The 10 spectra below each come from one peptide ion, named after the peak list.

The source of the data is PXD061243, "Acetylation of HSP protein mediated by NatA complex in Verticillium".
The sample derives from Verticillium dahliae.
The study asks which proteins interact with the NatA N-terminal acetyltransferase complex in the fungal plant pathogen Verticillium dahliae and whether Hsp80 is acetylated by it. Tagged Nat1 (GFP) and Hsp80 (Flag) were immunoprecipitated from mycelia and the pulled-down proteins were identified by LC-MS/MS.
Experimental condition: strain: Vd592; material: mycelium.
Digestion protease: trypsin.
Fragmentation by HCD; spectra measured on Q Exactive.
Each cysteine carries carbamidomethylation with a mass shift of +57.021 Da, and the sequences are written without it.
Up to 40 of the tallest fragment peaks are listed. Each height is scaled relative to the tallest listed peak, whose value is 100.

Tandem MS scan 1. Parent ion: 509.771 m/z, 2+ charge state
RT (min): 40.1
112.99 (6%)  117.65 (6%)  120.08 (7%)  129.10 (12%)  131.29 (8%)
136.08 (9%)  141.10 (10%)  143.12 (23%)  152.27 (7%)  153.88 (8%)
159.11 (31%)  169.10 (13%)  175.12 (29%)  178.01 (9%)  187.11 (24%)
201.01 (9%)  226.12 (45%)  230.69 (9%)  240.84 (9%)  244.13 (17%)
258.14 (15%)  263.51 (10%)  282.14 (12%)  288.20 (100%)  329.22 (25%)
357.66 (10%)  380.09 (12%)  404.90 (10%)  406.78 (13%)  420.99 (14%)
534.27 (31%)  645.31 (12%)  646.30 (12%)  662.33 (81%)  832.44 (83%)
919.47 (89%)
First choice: VSGIQMDLR
Probability: 99%
Not ruled out: none found
Backbone bonds with an ion: 7 of 8
Labelled peaks:
112.99 (6%)(none)  117.65 (6%)(none)  120.08 (7%)(none)  129.10 (12%)(none)  131.29 (8%)(none)
136.08 (9%)(none)  141.10 (10%)(none)  143.12 (23%)(none)  152.27 (7%)(none)  153.88 (8%)(none)
159.11 (31%)(a2)  169.10 (13%)(b2-H2O)  175.12 (29%)(y1)  178.01 (9%)(none)  187.11 (24%)(b2)
201.01 (9%)(none)  226.12 (45%)(b3-H2O)  230.69 (9%)(none)  240.84 (9%)(none)  244.13 (17%)(b3)
258.14 (15%)(int SGI)  263.51 (10%)(none)  282.14 (12%)(none)  288.20 (100%)(y2)  329.22 (25%)(none)
357.66 (10%)(none)  380.09 (12%)(none)  404.90 (10%)(none)  406.78 (13%)(none)  420.99 (14%)(none)
534.27 (31%)(y4)  645.31 (12%)(none)  646.30 (12%)(none)  662.33 (81%)(y5)  832.44 (83%)(y7)
919.47 (89%)(y8)

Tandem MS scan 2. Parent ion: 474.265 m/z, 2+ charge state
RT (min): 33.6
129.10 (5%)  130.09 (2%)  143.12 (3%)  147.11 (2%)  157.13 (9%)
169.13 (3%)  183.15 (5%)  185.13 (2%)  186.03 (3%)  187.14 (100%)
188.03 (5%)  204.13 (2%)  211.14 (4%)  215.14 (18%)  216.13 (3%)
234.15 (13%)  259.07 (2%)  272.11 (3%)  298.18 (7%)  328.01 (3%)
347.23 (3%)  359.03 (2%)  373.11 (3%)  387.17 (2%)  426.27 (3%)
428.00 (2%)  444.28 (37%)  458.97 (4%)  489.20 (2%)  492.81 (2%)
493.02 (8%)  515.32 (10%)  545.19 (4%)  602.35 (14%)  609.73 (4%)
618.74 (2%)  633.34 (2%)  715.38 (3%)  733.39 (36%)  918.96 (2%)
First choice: TIMSAPLSK
Probability: 99%
Not ruled out: none found
Backbone bonds with an ion: 7 of 8
Labelled peaks:
129.10 (5%)(y1-H2O)  130.09 (2%)(y1-NH3)  143.12 (3%)(none)  147.11 (2%)(y1)  157.13 (9%)(none)
169.13 (3%)(none)  183.15 (5%)(int PL-CO)  185.13 (2%)(none)  186.03 (3%)(none)  187.14 (100%)(a2)
188.03 (5%)(none)  204.13 (2%)(none)  211.14 (4%)(int PL)  215.14 (18%)(b2)  216.13 (3%)(y2-H2O)
234.15 (13%)(y2)  259.07 (2%)(none)  272.11 (3%)(none)  298.18 (7%)(int PLS)  328.01 (3%)(none)
347.23 (3%)(y3)  359.03 (2%)(none)  373.11 (3%)(none)  387.17 (2%)(int MSAP)  426.27 (3%)(y4-H2O)
428.00 (2%)(none)  444.28 (37%)(y4)  458.97 (4%)(none)  489.20 (2%)(none)  492.81 (2%)(none)
493.02 (8%)(none)  515.32 (10%)(y5)  545.19 (4%)(none)  602.35 (14%)(y6)  609.73 (4%)(none)
618.74 (2%)(none)  633.34 (2%)(none)  715.38 (3%)(y7-H2O)  733.39 (36%)(y7)  918.96 (2%)(none)

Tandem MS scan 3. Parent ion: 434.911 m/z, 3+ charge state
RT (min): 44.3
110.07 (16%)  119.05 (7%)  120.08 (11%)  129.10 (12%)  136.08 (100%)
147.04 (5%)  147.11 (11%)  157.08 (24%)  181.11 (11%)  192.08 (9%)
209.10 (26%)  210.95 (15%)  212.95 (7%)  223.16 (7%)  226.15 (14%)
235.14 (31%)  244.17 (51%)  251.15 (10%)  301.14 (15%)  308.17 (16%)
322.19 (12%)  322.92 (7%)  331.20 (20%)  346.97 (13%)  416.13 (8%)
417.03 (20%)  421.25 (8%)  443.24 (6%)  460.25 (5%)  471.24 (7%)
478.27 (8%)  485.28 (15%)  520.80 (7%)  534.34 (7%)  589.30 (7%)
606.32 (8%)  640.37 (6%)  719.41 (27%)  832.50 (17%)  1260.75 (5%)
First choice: YVAHLLQFSPK
Probability: 99%
Not ruled out: none found
Backbone bonds with an ion: 9 of 10
Labelled peaks:
110.07 (16%)(immonium H)  119.05 (7%)(none)  120.08 (11%)(immonium F)  129.10 (12%)(y1-H2O)  136.08 (100%)(immonium Y)
147.04 (5%)(none)  147.11 (11%)(y1)  157.08 (24%)(none)  181.11 (11%)(int AH-CO)  192.08 (9%)(none)
209.10 (26%)(int AH)  210.95 (15%)(none)  212.95 (7%)(none)  223.16 (7%)(int HL-CO)  226.15 (14%)(y2-H2O)
235.14 (31%)(a2)  244.17 (51%)(y2)  251.15 (10%)(int HL)  301.14 (15%)(none)  308.17 (16%)(int VAH)
322.19 (12%)(int AHL)  322.92 (7%)(none)  331.20 (20%)(y3)  346.97 (13%)(none)  416.13 (8%)(none)
417.03 (20%)(none)  421.25 (8%)(int VAHL)  443.24 (6%)(a4)  460.25 (5%)(y4-H2O)  471.24 (7%)(b4)
478.27 (8%)(y4)  485.28 (15%)(y8++)  520.80 (7%)(y9++)  534.34 (7%)(none)  589.30 (7%)(y5-NH3)
606.32 (8%)(y5)  640.37 (6%)(none)  719.41 (27%)(y6)  832.50 (17%)(y7)  1260.75 (5%)(none)

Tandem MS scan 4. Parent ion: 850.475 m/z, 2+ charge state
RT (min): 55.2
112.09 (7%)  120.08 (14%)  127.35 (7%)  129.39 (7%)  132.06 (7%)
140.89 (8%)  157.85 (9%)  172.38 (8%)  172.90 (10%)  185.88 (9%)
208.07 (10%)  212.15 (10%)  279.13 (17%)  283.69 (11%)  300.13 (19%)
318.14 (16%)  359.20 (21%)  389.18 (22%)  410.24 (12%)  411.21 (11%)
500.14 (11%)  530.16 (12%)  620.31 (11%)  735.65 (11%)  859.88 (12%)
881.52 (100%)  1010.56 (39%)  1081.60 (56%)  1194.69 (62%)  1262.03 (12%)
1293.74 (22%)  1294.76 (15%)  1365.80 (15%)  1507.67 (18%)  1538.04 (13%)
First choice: FSTAVIAEPQAILPSR
Probability: 90%
Not ruled out: none found
Backbone bonds with an ion: 6 of 15
Labelled peaks:
112.09 (7%)(none)  120.08 (14%)(immonium F)  127.35 (7%)(none)  129.39 (7%)(none)  132.06 (7%)(none)
140.89 (8%)(none)  157.85 (9%)(none)  172.38 (8%)(none)  172.90 (10%)(none)  185.88 (9%)(none)
208.07 (10%)(none)  212.15 (10%)(none)  279.13 (17%)(none)  283.69 (11%)(none)  300.13 (19%)(none)
318.14 (16%)(b3-H2O)  359.20 (21%)(y3)  389.18 (22%)(b4-H2O)  410.24 (12%)(int PQAI)  411.21 (11%)(none)
500.14 (11%)(none)  530.16 (12%)(none)  620.31 (11%)(none)  735.65 (11%)(none)  859.88 (12%)(none)
881.52 (100%)(y8)  1010.56 (39%)(y9)  1081.60 (56%)(y10)  1194.69 (62%)(y11)  1262.03 (12%)(none)
1293.74 (22%)(y12)  1294.76 (15%)(none)  1365.80 (15%)(none)  1507.67 (18%)(none)  1538.04 (13%)(none)

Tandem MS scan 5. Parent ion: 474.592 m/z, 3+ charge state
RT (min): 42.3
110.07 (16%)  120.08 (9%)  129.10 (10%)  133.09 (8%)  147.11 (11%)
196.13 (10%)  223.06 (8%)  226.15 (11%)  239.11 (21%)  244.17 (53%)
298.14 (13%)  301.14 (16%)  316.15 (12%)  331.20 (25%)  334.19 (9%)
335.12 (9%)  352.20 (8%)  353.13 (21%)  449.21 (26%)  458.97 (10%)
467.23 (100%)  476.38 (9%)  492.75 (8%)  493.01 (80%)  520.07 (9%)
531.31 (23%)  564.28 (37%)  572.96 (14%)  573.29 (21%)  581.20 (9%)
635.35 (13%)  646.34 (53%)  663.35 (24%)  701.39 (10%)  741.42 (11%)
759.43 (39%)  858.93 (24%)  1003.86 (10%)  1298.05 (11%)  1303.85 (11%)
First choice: HTIDPVIDSLSPK
Probability: 99%
Not ruled out: none found
Backbone bonds with an ion: 10 of 12
Labelled peaks:
110.07 (16%)(immonium H)  120.08 (9%)(none)  129.10 (10%)(y1-H2O)  133.09 (8%)(none)  147.11 (11%)(y1)
196.13 (10%)(none)  223.06 (8%)(none)  226.15 (11%)(y2-H2O)  239.11 (21%)(b2)  244.17 (53%)(y2)
298.14 (13%)(int IDS-H2O)  301.14 (16%)(none)  316.15 (12%)(int IDS)  331.20 (25%)(y3)  334.19 (9%)(b3-H2O)
335.12 (9%)(none)  352.20 (8%)(b3)  353.13 (21%)(none)  449.21 (26%)(b4-H2O)  458.97 (10%)(none)
467.23 (100%)(b4)  476.38 (9%)(none)  492.75 (8%)(none)  493.01 (80%)(none)  520.07 (9%)(none)
531.31 (23%)(y5)  564.28 (37%)(b5)  572.96 (14%)(none)  573.29 (21%)(none)  581.20 (9%)(none)
635.35 (13%)(a6)  646.34 (53%)(y6)  663.35 (24%)(b6)  701.39 (10%)(none)  741.42 (11%)(y7-H2O)
759.43 (39%)(y7)  858.93 (24%)(none)  1003.86 (10%)(none)  1298.05 (11%)(none)  1303.85 (11%)(none)

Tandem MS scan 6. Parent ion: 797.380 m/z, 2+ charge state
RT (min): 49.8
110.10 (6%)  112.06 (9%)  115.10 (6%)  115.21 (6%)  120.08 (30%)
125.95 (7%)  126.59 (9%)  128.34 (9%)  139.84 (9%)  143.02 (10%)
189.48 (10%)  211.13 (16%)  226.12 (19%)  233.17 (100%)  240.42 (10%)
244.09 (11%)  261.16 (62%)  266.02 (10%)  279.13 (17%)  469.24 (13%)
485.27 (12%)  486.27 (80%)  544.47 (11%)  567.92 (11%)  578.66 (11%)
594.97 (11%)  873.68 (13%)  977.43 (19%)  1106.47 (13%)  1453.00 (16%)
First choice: FIINEFDNDPQNK
Probability: 85%
Not ruled out: FIINEFDNDPNQK, 5%
These differ by one swap of neighbours.
Backbone bonds with an ion: 4 of 12
Labelled peaks (first sequence):
110.10 (6%)(none)  112.06 (9%)(none)  115.10 (6%)(none)  115.21 (6%)(none)  120.08 (30%)(immonium F)
125.95 (7%)(none)  126.59 (9%)(none)  128.34 (9%)(none)  139.84 (9%)(none)  143.02 (10%)(none)
189.48 (10%)(none)  211.13 (16%)(none)  226.12 (19%)(int PQ)  233.17 (100%)(a2)  240.42 (10%)(none)
244.09 (11%)(int NE)  261.16 (62%)(b2)  266.02 (10%)(none)  279.13 (17%)(none)  469.24 (13%)(y4-NH3)
485.27 (12%)(none)  486.27 (80%)(y4)  544.47 (11%)(none)  567.92 (11%)(none)  578.66 (11%)(none)
594.97 (11%)(none)  873.68 (13%)(none)  977.43 (19%)(y8)  1106.47 (13%)(y9)  1453.00 (16%)(none)

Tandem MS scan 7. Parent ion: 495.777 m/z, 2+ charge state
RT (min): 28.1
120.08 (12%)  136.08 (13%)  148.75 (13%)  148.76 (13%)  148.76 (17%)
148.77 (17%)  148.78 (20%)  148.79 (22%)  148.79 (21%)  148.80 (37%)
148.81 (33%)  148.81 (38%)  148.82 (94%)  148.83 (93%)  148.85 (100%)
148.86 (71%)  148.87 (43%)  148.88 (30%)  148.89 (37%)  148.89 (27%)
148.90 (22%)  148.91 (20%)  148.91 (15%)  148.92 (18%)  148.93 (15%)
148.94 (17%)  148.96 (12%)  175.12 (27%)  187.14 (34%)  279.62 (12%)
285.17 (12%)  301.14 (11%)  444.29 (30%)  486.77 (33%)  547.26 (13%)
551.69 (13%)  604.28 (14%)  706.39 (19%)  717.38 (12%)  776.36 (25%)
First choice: QRFDGIVR
Probability: 95%
Not ruled out: none found
Backbone bonds with an ion: 4 of 7
Labelled peaks:
120.08 (12%)(immonium F)  136.08 (13%)(none)  148.75 (13%)(none)  148.76 (13%)(none)  148.76 (17%)(none)
148.77 (17%)(none)  148.78 (20%)(none)  148.79 (22%)(none)  148.79 (21%)(none)  148.80 (37%)(none)
148.81 (33%)(none)  148.81 (38%)(none)  148.82 (94%)(none)  148.83 (93%)(none)  148.85 (100%)(none)
148.86 (71%)(none)  148.87 (43%)(none)  148.88 (30%)(none)  148.89 (37%)(none)  148.89 (27%)(none)
148.90 (22%)(none)  148.91 (20%)(none)  148.91 (15%)(none)  148.92 (18%)(none)  148.93 (15%)(none)
148.94 (17%)(none)  148.96 (12%)(none)  175.12 (27%)(y1)  187.14 (34%)(none)  279.62 (12%)(none)
285.17 (12%)(b2)  301.14 (11%)(none)  444.29 (30%)(y4)  486.77 (33%)(parent-H2O++)  547.26 (13%)(b4)
551.69 (13%)(none)  604.28 (14%)(b5)  706.39 (19%)(y6)  717.38 (12%)(none)  776.36 (25%)(none)

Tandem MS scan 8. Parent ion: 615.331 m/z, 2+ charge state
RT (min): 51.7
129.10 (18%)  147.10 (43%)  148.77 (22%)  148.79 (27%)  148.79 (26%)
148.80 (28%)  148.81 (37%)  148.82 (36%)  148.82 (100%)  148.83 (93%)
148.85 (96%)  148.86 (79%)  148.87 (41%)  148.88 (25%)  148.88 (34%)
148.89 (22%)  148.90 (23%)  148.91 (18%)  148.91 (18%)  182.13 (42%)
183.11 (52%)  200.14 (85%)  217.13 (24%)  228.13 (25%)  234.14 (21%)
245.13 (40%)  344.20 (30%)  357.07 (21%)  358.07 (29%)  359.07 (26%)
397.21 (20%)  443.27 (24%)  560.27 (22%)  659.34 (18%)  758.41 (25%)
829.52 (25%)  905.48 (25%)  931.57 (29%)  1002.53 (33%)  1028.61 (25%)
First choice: QVPFVVYYSK
Probability: 99%
Not ruled out: none found
Backbone bonds with an ion: 7 of 9
Labelled peaks:
129.10 (18%)(y1-H2O)  147.10 (43%)(none)  148.77 (22%)(none)  148.79 (27%)(none)  148.79 (26%)(none)
148.80 (28%)(none)  148.81 (37%)(none)  148.82 (36%)(none)  148.82 (100%)(none)  148.83 (93%)(none)
148.85 (96%)(none)  148.86 (79%)(none)  148.87 (41%)(none)  148.88 (25%)(none)  148.88 (34%)(none)
148.89 (22%)(none)  148.90 (23%)(none)  148.91 (18%)(none)  148.91 (18%)(none)  182.13 (42%)(none)
183.11 (52%)(none)  200.14 (85%)(a2)  217.13 (24%)(none)  228.13 (25%)(b2)  234.14 (21%)(y2)
245.13 (40%)(none)  344.20 (30%)(none)  357.07 (21%)(none)  358.07 (29%)(none)  359.07 (26%)(none)
397.21 (20%)(y3)  443.27 (24%)(none)  560.27 (22%)(y4)  659.34 (18%)(y5)  758.41 (25%)(y6)
829.52 (25%)(none)  905.48 (25%)(y7)  931.57 (29%)(none)  1002.53 (33%)(y8)  1028.61 (25%)(none)

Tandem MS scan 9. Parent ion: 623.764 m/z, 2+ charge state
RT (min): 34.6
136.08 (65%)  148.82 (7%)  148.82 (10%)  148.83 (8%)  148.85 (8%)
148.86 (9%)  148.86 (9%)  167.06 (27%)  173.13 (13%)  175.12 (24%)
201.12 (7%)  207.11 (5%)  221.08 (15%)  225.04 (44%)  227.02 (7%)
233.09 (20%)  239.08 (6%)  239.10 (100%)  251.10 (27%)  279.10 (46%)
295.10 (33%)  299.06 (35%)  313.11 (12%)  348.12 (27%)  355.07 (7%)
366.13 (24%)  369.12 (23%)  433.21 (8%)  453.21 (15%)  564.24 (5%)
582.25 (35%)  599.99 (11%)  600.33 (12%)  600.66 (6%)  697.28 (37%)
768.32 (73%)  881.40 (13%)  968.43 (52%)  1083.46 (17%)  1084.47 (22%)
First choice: YDSLADEYDR
Probability: 99%
Not ruled out: none found
Backbone bonds with an ion: 8 of 9
Labelled peaks:
136.08 (65%)(immonium Y)  148.82 (7%)(none)  148.82 (10%)(none)  148.83 (8%)(none)  148.85 (8%)(none)
148.86 (9%)(none)  148.86 (9%)(none)  167.06 (27%)(none)  173.13 (13%)(int SL-CO)  175.12 (24%)(y1)
201.12 (7%)(int SL)  207.11 (5%)(none)  221.08 (15%)(none)  225.04 (44%)(none)  227.02 (7%)(none)
233.09 (20%)(none)  239.08 (6%)(none)  239.10 (100%)(none)  251.10 (27%)(a2)  279.10 (46%)(b2)
295.10 (33%)(none)  299.06 (35%)(none)  313.11 (12%)(none)  348.12 (27%)(b3-H2O)  355.07 (7%)(none)
366.13 (24%)(b3)  369.12 (23%)(none)  433.21 (8%)(none)  453.21 (15%)(y3)  564.24 (5%)(y4-H2O)
582.25 (35%)(y4)  599.99 (11%)(none)  600.33 (12%)(none)  600.66 (6%)(none)  697.28 (37%)(y5)
768.32 (73%)(y6)  881.40 (13%)(y7)  968.43 (52%)(y8)  1083.46 (17%)(y9)  1084.47 (22%)(y9 M+1)

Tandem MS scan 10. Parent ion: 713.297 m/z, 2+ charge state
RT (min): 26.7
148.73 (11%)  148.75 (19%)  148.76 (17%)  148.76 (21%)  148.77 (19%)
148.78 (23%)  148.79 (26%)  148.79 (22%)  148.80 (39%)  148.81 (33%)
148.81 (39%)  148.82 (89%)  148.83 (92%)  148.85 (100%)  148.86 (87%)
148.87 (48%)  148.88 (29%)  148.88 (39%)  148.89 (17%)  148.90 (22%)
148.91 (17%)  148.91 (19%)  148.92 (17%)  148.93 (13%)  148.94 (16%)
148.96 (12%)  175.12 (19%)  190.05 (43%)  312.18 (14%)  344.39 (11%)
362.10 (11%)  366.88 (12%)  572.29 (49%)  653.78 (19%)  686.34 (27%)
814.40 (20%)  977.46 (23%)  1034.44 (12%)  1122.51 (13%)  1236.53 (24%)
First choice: [Acetyl]-M[Oxidation]DGSYQNPYHR
Probability: 99%
Not ruled out: none found
Backbone bonds with an ion: 8 of 10
Labelled peaks:
148.73 (11%)(none)  148.75 (19%)(none)  148.76 (17%)(none)  148.76 (21%)(none)  148.77 (19%)(none)
148.78 (23%)(none)  148.79 (26%)(none)  148.79 (22%)(none)  148.80 (39%)(none)  148.81 (33%)(none)
148.81 (39%)(none)  148.82 (89%)(none)  148.83 (92%)(none)  148.85 (100%)(none)  148.86 (87%)(none)
148.87 (48%)(none)  148.88 (29%)(none)  148.88 (39%)(none)  148.89 (17%)(none)  148.90 (22%)(none)
148.91 (17%)(none)  148.91 (19%)(none)  148.92 (17%)(none)  148.93 (13%)(none)  148.94 (16%)(none)
148.96 (12%)(none)  175.12 (19%)(y1)  190.05 (43%)(b1)  312.18 (14%)(y2)  344.39 (11%)(none)
362.10 (11%)(b3)  366.88 (12%)(none)  572.29 (49%)(y4)  653.78 (19%)(none)  686.34 (27%)(y5)
814.40 (20%)(y6)  977.46 (23%)(y7)  1034.44 (12%)(none)  1122.51 (13%)(none)  1236.53 (24%)(y10)